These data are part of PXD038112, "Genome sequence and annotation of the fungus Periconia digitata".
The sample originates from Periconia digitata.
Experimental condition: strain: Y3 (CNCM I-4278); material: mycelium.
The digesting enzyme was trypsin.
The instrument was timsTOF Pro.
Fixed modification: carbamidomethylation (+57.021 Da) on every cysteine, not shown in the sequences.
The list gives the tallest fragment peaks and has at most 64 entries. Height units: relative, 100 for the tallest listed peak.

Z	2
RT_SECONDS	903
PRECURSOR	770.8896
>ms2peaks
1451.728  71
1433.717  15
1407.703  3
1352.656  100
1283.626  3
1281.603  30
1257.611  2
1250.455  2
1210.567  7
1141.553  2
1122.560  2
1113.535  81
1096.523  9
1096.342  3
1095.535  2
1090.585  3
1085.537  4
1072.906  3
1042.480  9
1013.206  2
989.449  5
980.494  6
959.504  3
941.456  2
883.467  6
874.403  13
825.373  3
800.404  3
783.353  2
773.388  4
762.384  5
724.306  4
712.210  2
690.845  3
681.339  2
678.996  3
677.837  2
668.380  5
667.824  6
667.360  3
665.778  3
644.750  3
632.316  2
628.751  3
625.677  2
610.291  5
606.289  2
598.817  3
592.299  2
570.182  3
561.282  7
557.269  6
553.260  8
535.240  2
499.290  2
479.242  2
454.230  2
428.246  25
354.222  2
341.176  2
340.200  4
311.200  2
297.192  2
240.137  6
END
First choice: TETTKPSEPAAPAAVA - 90%
Mods: none
Chemical formula: C66H109N17O25
Calculated mass: 1539.7781 Da
Precursor mass error: -8.7 ppm
Intensity explained: 75%
Protein match: Uncharacterized protein (PDIGIT_LOCUS5496, A0A9W4UCM8)
Organism: Periconia digitata
Precursor neutral mass: 1539.765 Da
Specificity: one end was not made by the enzyme
Assignments: 428.246 is y5, 499.290 is y6, 980.494 is y11, 561.282 is b5, 874.403 is b8, 1042.480 is b10, 1113.535 is b11, 557.269 is b11^2, 1210.567 is b12, 1281.603 is b13, 1352.656 is b14, 1451.728 is b15, 1090.585 is y12-H2O, 1095.535 is b11-H2O, 632.316 is b13-H2O^2, 667.824 is b14-H2O^2, 1433.717 is b15-H2O, 1085.537 is a11, 762.384 is precursor-NH3^2, 553.260 is internal PSEPAA